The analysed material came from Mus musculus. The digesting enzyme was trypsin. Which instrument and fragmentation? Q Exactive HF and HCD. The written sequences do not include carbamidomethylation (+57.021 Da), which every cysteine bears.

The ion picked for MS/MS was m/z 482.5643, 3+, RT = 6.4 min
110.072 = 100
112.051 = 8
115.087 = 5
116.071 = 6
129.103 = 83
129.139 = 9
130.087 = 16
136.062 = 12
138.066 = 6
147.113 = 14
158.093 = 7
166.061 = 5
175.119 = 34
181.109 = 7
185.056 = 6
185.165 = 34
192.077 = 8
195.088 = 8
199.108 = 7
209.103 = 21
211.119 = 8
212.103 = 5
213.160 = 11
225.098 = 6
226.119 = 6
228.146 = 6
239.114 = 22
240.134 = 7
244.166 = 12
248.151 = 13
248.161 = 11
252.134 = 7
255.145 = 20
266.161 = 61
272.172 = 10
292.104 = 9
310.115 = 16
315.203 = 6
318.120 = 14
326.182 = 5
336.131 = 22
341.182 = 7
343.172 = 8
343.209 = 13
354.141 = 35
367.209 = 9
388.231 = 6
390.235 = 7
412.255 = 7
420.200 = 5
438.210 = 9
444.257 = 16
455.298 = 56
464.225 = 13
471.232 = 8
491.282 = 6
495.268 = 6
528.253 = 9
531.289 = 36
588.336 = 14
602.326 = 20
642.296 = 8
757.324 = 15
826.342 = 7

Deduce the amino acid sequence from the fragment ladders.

Precursor m/z 482.5643 at 3+ works out to 1444.671 Da neutral mass.

From the C-terminus, the y series, with water plus one proton (19.018) as its origin:
y1 175.119: +156.101 = R
y2 272.172: +97.053 = P
y3 343.209: +71.037 = A
y4 444.257: +101.048 = T
y5 531.289: +87.032 = S
y6 602.326: +71.037 = A
From the last y ion to the intact peptide (MH+): 843.35 = a stretch that the mass alone does not identify

Starting from a proton (1.007), the b series reads from the N-terminus:
b2 228.146: +227.139 = a gap, perhaps A + R, or L/I + N, or Q + V
b3 343.172: +115.026 = D
b4 471.232: +128.060 = Q
b5 528.253: +57.021 = G
b6 642.296: +114.043 = N
b7 757.324: +115.028 = D

From b 757.324, y 602.326 and the neutral mass: 87.04 = S

Reading, N- to C-terminus: [227.139 Da]DQGNDSASTAPR (unresolved stretches are given as masses).

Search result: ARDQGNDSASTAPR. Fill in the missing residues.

AR weighs 227.138, for the gap of 227.139.
The peptide's calculated mass is 1444.665 Da.

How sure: firm, 99%
Peaks accounted for:
158.093,y_1-NH3
175.119,y_1
211.119,b_2-NH3
228.146,b_2
255.145,y_2-NH3
272.172,y_2
326.182,y_3-NH3
343.172,b_3
343.209,y_3
444.257,y_4
471.232,b_4
528.253,b_5
531.289,y_5
602.326,y_6
642.296,b_6
757.324,b_7
826.342,b_8-H2O